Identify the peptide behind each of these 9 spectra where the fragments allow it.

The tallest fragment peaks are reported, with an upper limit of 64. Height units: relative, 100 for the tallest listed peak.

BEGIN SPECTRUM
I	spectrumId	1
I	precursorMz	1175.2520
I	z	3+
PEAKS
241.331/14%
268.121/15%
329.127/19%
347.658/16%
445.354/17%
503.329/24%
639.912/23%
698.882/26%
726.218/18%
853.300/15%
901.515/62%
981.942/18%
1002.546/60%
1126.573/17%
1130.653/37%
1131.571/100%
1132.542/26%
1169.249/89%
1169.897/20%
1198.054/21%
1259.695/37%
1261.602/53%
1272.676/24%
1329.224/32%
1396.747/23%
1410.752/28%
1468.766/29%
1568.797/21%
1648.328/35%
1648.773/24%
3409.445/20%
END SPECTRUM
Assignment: unknown
Measured neutral mass: 3522.734 Da

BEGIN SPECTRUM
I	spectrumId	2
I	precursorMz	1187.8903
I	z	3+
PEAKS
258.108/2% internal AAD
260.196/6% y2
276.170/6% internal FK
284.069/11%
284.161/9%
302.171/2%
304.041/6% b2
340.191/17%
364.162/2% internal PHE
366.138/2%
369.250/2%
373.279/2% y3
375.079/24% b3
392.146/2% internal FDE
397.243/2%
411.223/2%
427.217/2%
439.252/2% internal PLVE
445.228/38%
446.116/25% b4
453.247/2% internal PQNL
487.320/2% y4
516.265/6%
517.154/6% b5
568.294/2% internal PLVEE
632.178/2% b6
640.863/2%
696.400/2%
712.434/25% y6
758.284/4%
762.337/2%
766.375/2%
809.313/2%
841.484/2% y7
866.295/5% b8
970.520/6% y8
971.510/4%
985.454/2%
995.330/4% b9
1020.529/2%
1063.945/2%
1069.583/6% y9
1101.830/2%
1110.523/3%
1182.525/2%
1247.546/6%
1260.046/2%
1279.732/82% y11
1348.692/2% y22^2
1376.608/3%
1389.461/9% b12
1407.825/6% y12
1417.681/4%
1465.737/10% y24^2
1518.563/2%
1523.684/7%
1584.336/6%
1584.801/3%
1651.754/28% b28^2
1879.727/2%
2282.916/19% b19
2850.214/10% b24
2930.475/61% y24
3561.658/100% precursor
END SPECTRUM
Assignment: C(pyrocam)C(cam)AAADPHEC(cam)YAKVFDEFKPLVEEPQNLIK
Posterior probability: 90%
Calculated monoisotopic mass: 3560.6414 Da
Explained intensity: 75%
Protein match: Albumin (ALB, P02768)
Position in protein: 384-413
Protein's organism: Homo sapiens
Measured neutral mass: 3560.649 Da

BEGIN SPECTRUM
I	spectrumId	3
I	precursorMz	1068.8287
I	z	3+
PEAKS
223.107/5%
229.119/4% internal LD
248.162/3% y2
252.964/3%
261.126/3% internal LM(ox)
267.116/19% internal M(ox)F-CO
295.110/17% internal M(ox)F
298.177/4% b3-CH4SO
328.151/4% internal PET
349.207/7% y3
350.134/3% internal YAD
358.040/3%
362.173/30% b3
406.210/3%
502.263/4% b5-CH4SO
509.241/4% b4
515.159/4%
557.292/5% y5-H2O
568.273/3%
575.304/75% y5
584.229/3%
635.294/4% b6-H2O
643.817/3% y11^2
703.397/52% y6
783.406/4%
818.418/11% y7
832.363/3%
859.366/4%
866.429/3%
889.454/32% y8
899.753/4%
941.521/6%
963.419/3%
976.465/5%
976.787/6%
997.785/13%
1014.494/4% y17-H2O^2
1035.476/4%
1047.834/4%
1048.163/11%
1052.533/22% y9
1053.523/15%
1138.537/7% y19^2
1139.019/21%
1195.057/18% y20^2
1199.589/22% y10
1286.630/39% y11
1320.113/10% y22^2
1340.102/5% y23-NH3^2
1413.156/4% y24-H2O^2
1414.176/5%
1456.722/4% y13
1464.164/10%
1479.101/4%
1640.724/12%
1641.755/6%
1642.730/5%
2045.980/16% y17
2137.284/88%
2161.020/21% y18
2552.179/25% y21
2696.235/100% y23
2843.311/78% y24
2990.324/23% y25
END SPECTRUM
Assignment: TLM(ox)FGSYLDDEKNW(diox)GLSFYADKPETTK
Posterior probability: 80%
Measured neutral mass: 3203.464 Da

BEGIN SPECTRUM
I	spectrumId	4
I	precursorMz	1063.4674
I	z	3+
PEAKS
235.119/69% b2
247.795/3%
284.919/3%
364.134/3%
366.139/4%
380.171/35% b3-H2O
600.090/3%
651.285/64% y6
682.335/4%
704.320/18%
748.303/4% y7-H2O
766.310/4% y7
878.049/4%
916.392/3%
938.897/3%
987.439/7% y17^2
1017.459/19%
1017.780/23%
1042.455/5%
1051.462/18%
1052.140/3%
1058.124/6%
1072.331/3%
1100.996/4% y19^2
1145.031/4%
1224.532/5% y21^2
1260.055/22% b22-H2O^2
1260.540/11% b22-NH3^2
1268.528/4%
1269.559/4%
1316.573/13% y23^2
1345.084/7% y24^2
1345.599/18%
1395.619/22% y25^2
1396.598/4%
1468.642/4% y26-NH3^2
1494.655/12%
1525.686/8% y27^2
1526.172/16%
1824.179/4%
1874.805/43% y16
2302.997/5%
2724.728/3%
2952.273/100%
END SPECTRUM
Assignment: HPYTGPSC(cam)SQVVPVC(cam)RPNPC(cam)QN(deam)GATC(cam)SR at M+1
Posterior probability: 90%
Calculated monoisotopic mass: 3186.3852 Da
Explained intensity: 51%
Protein match: Factor VII-activating protease (HABP2, Q14520)
Position in protein: 140-167
Protein's organism: Homo sapiens
Measured neutral mass: 3187.380 Da (M+1 peak)

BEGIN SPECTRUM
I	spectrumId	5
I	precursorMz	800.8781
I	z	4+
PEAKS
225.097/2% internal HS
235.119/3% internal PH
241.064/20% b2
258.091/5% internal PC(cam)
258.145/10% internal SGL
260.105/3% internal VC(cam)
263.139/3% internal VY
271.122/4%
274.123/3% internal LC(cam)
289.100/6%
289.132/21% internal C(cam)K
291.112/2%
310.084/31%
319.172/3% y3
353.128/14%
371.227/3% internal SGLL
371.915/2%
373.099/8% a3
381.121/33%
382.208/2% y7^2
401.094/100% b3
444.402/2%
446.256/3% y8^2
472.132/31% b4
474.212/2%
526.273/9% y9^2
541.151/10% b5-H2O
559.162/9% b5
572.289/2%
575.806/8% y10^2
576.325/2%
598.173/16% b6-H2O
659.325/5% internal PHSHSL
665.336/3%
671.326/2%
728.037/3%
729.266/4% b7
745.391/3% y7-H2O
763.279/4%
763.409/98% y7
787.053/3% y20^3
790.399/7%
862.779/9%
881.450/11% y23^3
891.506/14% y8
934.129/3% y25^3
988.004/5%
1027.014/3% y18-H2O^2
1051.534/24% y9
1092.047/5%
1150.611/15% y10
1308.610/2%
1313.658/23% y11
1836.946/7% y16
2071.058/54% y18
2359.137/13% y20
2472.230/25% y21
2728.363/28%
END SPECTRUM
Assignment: C(pyrocam)PC(cam)ASGLLC(cam)QPHSHSLVYVC(cam)KPTFVGSR
Posterior probability: 75%
Measured neutral mass: 3199.483 Da

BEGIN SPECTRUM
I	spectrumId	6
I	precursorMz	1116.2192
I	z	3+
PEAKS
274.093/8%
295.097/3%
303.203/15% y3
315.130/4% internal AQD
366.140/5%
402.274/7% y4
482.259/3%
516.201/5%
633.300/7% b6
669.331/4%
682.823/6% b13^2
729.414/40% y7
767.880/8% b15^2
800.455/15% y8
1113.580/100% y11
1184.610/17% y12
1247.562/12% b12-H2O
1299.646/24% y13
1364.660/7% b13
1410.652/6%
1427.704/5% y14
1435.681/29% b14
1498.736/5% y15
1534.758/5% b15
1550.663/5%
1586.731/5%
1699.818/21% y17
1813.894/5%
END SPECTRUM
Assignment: AFNN(deam)KGDGPYSLVAVINSAQDAPSEAPTEVGVK
Posterior probability: 40%
Also possible: AFN(deam)NKGDGPYSLVAVINSAQDAPSEAPTEVGVK, 40%
Protein match: Contactin-1 (CNTN1, Q12860)
Position in protein: 786-818
Protein's organism: Homo sapiens
Measured neutral mass: 3345.636 Da

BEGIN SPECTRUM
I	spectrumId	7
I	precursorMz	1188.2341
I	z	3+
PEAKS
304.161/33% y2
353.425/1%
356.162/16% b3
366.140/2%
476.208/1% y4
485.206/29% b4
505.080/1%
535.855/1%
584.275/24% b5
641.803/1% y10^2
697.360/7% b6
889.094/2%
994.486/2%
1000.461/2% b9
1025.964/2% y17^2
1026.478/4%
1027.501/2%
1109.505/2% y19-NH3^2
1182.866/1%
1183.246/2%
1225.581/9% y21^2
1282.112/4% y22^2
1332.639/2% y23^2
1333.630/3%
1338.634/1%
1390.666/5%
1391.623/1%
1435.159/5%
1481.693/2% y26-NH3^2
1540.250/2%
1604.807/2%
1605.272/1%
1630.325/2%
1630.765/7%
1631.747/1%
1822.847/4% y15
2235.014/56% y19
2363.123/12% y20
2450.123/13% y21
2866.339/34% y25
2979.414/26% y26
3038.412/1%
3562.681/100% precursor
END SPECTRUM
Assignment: C(pyrocam)IVEVISDTLSKPSPMPVSQEC(cam)FETLRGDER
Posterior probability: 40%
Measured neutral mass: 3561.680 Da

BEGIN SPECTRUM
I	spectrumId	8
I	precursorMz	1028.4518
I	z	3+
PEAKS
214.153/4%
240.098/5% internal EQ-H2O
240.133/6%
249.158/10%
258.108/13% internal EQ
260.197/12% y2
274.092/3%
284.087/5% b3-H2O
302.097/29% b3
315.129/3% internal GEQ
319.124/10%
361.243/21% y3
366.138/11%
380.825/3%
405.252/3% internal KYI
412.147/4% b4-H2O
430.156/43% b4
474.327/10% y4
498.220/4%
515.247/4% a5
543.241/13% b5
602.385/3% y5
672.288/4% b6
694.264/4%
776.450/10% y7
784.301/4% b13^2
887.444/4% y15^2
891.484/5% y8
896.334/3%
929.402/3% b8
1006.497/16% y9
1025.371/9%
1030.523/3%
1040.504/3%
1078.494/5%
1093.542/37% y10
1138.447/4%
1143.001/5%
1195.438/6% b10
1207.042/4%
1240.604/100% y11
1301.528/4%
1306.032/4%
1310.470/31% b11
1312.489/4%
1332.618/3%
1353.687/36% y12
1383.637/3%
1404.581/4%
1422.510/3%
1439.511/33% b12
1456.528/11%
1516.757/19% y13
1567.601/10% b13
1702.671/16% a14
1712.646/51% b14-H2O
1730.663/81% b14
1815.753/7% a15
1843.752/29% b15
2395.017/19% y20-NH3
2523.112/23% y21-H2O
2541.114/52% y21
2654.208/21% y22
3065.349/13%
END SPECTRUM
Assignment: DGEQIEQEEDDEKYIFSDDSSQLTIK plus a sodium ion in place of a proton (+21.982 Da), site not determined
Posterior probability: 90%
Protein match: Neural cell adhesion molecule 1 (NCAM1, P13591)
Position in protein: 250-275
Protein's organism: Homo sapiens
Measured neutral mass: 3082.334 Da

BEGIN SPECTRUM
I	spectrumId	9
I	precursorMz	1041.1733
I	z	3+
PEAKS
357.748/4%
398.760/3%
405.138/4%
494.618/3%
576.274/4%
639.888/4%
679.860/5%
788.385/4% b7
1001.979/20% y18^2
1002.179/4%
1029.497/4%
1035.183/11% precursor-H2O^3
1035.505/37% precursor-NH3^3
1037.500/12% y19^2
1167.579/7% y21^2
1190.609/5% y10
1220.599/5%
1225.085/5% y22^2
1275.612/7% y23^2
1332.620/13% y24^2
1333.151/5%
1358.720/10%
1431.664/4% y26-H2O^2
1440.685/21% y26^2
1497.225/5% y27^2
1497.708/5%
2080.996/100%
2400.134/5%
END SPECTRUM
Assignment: KLSENTDFLAPGVSSFTDSNQQESITKR with a sodium ion in place of a proton (+21.982 Da) (unlocalised)
Posterior probability: 40%
Measured neutral mass: 3120.498 Da

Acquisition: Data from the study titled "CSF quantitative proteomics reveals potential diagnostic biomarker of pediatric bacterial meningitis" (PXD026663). The origin of the sample is Homo sapiens. Digested with trypsin. Which instrument? Q Exactive. Fragments with a clear isotope pattern were recalculated as singly charged ions.